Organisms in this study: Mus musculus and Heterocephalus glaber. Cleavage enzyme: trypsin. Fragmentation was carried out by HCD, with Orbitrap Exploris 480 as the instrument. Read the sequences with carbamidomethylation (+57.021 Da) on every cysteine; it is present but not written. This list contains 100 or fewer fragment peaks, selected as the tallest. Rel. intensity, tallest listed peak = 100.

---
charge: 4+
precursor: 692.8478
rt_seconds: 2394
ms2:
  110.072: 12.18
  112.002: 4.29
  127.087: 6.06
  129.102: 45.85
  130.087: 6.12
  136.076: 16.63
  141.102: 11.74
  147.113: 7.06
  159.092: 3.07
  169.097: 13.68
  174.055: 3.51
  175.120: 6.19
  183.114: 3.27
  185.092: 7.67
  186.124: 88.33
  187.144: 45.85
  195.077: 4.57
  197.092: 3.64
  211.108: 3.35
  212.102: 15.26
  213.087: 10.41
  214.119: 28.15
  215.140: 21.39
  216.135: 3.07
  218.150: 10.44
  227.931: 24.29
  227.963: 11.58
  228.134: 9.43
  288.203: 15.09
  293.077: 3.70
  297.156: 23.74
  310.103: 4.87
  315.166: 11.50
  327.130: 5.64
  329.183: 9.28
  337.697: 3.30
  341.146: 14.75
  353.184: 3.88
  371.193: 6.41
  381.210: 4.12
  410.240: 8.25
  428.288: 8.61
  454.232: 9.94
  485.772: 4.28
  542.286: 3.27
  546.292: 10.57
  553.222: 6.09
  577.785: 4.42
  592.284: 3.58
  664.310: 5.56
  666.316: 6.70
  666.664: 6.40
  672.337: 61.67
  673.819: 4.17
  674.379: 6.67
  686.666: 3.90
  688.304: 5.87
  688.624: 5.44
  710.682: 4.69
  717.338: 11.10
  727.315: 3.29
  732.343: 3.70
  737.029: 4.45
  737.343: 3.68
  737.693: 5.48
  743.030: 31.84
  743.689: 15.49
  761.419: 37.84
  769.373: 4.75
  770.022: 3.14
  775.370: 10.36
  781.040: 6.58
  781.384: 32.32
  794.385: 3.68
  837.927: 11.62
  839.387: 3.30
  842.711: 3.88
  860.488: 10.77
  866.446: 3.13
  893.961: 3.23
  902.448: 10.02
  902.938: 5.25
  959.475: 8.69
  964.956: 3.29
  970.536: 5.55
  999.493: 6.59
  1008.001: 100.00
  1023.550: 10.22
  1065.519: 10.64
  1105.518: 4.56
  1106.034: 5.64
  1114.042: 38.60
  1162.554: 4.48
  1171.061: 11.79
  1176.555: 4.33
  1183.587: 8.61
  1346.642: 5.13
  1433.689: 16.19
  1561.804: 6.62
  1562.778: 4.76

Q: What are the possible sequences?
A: NVTLNPDPNEIKSYCYVSKEELR, 99%

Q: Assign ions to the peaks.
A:
| m/z | ion |
|---|---|
| 136.076 | Imm-Y |
| 175.120 | y1+ |
| 185.092 | PD-CO internal |
| 186.124 | a2+ |
| 187.144 | TL-CO internal |
| 197.092 | b2-NH3+ |
| 212.102 | NP internal |
| 213.087 | PD internal |
| 214.119 | b2+ |
| 215.140 | TL internal |
| 216.135 | KS internal |
| 228.134 | LN internal |
| 288.203 | y2+ |
| 297.156 | b3-H2O+ |
| 315.166 | b3+ |
| 327.130 | NPD internal |
| 329.183 | y5-NH3++ |
| 337.697 | y5++ |
| 341.146 | PNE internal |
| 381.210 | y6++ |
| 410.240 | b4-H2O+ |
| 454.232 | PNEI internal |
| 542.286 | b5+ |
| 546.292 | y4+ |
| 553.222 | PDPNE internal |
| 592.284 | y9++ |
| 672.337 | y16+++ |
| 673.819 | y10++ |
| 674.379 | y5+ |
| 710.682 | y17+++ |
| 717.338 | y11++ |
| 737.343 | b7-NH3+ |
| 743.030 | y18+++ |
| 761.419 | y6+ |
| 781.040 | y19+++ |
| 781.384 | y12++ |
| 837.927 | y13++ |
| 860.488 | y7+ |
| 902.448 | y14++ |
| 959.475 | y15++ |
| 999.493 | y16-NH3++ |
| 1008.001 | y16++ |
| 1023.550 | y8+ |
| 1065.519 | y17++ |
| 1105.518 | y18-NH3++ |
| 1114.042 | y18++ |
| 1162.554 | y19-NH3++ |
| 1171.061 | y19++ |
| 1176.555 | b20++ |
| 1183.587 | y9+ |
| 1346.642 | y10+ |
| 1433.689 | y11+ |

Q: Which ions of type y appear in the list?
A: y1, y2, y4, y5, y6, y7, y8, y9, y10, y11, y12, y13, y14, y15, y16, y17, y18 and y19.

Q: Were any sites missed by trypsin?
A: 2 in total, after K12 and K19.

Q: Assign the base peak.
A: What appears at m/z 1008.001 is y16++, namely the last 16 residues (PNEIKSYCYVSKEELR), charge 2+.